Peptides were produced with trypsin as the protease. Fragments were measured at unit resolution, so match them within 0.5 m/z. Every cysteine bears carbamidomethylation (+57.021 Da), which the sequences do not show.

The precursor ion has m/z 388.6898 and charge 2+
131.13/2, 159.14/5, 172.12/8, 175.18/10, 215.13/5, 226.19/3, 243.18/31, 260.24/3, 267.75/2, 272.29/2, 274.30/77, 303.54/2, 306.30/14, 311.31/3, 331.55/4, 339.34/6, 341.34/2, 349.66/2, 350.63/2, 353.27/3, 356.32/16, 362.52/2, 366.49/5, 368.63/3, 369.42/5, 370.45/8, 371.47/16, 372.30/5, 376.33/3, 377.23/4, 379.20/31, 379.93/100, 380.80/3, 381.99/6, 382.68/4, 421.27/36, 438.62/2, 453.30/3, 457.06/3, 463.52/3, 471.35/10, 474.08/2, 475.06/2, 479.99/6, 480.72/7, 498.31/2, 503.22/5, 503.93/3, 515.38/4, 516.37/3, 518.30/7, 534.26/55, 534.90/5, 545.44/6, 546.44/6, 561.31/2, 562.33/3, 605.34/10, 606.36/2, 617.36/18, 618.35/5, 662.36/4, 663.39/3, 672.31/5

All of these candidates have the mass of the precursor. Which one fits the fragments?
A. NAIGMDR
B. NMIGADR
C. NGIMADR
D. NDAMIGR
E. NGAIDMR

NGAIDMR, choice E.

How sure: confident, 99%
Identified fragments: 175.18 y1, 306.30 y2, 421.27 y3, 534.26 y4, 605.34 y5, 662.36 y6, 172.12 b2, 243.18 b3, 356.32 b4, 471.35 b5, 226.19 b3-NH3, 453.30 b5-H2O, 215.13 a3, 379.93 parent-H2O(2+), 606.36 y5 M+1